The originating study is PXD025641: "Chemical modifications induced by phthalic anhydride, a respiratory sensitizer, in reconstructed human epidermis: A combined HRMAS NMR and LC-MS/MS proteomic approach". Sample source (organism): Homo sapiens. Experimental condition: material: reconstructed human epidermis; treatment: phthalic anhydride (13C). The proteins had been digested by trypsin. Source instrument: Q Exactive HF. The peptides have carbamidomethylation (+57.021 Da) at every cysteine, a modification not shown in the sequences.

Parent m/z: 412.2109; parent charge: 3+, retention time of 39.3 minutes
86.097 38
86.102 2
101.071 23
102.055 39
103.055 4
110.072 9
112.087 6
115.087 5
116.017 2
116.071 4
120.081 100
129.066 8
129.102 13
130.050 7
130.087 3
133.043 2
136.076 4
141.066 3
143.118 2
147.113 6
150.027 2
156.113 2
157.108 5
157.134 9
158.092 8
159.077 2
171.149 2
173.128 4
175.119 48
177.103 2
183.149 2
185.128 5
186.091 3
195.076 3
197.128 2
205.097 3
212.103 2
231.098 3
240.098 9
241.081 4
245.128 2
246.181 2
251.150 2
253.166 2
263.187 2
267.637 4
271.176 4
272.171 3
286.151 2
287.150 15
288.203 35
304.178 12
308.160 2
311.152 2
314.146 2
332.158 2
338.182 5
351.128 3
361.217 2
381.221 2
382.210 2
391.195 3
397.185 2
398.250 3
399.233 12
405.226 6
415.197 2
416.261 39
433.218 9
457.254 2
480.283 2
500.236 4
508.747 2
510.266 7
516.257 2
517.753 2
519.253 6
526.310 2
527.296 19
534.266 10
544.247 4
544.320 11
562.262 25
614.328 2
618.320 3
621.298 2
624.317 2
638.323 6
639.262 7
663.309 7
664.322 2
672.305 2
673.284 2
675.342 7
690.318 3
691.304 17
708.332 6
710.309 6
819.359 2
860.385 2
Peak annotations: 175.119 = y1 +R | 288.203 = y2 +L | 416.261 = y3 +Q | 544.320 = y4 +Q | 311.152 = y7^3+ +EEE | 304.178 = b2 +FR | 433.218 = b3 +E | 562.262 = b4 +E | 691.304 = b5 +E | 819.359 = b6 +Q | 157.108 = y1-18 | 158.092 = y1-17 | 271.176 = y2-17 | 398.250 = y3-18 | 399.233 = y3-17 | 526.310 = y4-18 | 527.296 = y4-17 | 287.150 = b2-17 | 544.247 = b4-18 | 405.226 = a3 | 534.266 = a4 | 663.309 = a5 | 286.151 = int. RE | 397.185 = int. REE-18 | 415.197 = int. REE | 86.097 = imm. L/I | 101.071 = imm. Q | 102.055 = imm. E | 112.087 = imm. R-17 | 120.081 = imm. F
Peptide matches: {"FREEEQQLR": "99%"}
PTMs: none
Chemical formula: C52H83N17O18
Precursor error: +0.5 ppm
Bond coverage: 7 of 8
Taxon: Homo sapiens
Observed mass: 1233.611 Da
Stretches of unproven order: F1-R2